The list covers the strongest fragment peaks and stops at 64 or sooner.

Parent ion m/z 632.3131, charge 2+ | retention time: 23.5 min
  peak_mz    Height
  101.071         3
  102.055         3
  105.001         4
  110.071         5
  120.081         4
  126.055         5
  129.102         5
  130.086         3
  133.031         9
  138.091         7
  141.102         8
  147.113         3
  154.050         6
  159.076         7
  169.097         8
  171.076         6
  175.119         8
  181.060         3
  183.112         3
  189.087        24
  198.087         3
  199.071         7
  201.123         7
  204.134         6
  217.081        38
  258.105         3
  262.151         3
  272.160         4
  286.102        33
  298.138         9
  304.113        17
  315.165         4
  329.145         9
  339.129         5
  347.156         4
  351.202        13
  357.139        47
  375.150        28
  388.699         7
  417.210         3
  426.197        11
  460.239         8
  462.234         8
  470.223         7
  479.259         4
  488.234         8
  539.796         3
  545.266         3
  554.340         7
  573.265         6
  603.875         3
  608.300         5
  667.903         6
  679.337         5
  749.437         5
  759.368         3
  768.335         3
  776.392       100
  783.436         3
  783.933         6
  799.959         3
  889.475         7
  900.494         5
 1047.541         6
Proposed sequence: unassigned
Precursor neutral mass: 1262.612 Da

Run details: The sample: method: data-dependent acquisition. Digestion protease: trypsin. Method used for fragmentation: HCD.